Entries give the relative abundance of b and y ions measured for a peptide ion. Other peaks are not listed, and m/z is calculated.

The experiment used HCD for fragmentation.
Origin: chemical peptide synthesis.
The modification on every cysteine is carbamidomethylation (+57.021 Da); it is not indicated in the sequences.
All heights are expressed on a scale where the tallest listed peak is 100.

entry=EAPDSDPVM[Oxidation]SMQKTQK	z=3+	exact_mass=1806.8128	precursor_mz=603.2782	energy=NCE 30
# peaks
m=147.113 h=11 = y1
m=201.087 h=13 = b2
m=275.171 h=6 = y2
m=376.219 h=9 = y3
m=425.726 h=4 = y7++
m=499.244 h=15 = y8++
m=504.314 h=8 = y4
m=597.305 h=100 = y10++
m=632.373 h=8 = y5
m=654.818 h=17 = y11++
m=698.334 h=49 = y12++
m=755.847 h=57 = y13++
m=763.413 h=8 = y6
m=804.374 h=59 = y14++
m=850.445 h=25 = y7
m=997.481 h=17 = y8
m=1193.602 h=8 = y10

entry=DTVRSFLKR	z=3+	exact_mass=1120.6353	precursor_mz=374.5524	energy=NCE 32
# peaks
m=175.119 h=69 = y1
m=208.653 h=2 = y3++
m=217.082 h=5 = b2
m=236.629 h=1 = b4++
m=303.214 h=41 = y2
m=403.753 h=23 = y6++
m=416.298 h=32 = y3
m=453.288 h=100 = y7++
m=472.251 h=5 = b4
m=503.811 h=35 = y8++
m=559.283 h=8 = b5
m=650.398 h=20 = y5
m=706.352 h=6 = b6

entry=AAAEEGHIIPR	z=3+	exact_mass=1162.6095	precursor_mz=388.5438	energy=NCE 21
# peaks
m=143.081 h=17 = b2
m=214.119 h=1 = b3
m=272.172 h=5 = y2
m=318.203 h=2 = y5++
m=346.714 h=4 = y6++
m=385.256 h=4 = y3
m=411.235 h=8 = y7++
m=475.756 h=12 = y8++
m=498.340 h=4 = y4
m=511.275 h=100 = y9++
m=546.793 h=28 = y10++
m=692.420 h=2 = y6
m=821.463 h=2 = y7

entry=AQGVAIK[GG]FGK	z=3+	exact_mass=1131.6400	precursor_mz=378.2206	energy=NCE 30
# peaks
m=147.113 h=22 = y1
m=200.103 h=42 = b2
m=204.134 h=54 = y2
m=257.124 h=18 = b3
m=297.174 h=2 = y4++
m=351.203 h=100 = y3
m=353.716 h=4 = y5++
m=356.193 h=11 = b4
m=389.235 h=3 = y6++
m=427.230 h=7 = b5
m=540.314 h=2 = b6
m=593.341 h=76 = y4
m=706.425 h=22 = y5
m=777.462 h=41 = y6
m=876.530 h=4 = y7

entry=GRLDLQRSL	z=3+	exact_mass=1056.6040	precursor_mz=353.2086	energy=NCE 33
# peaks
m=132.102 h=6 = y1
m=214.130 h=25 = b2
m=219.134 h=6 = y2
m=327.214 h=11 = b3
m=375.235 h=29 = y3
m=420.246 h=3 = b7++
m=442.241 h=100 = b4
m=463.762 h=3 = b8++
m=503.294 h=42 = y4
m=555.325 h=7 = b5
m=616.378 h=4 = y5
m=683.383 h=2 = b6

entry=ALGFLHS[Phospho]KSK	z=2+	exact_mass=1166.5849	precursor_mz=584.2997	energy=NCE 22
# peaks
m=147.113 h=5 = y1
m=185.128 h=5 = b2
m=234.145 h=2 = y2
m=242.150 h=100 = b3
m=362.240 h=2 = y3
m=389.218 h=4 = b4
m=463.728 h=4 = y7++
m=492.239 h=20 = y8++
m=502.302 h=3 = b5
m=529.238 h=3 = y4
m=548.781 h=5 = y9++
m=639.361 h=4 = b6
m=666.297 h=4 = y5
m=779.381 h=6 = y6
m=806.360 h=1 = b7
m=934.455 h=3 = b8
m=983.471 h=8 = y8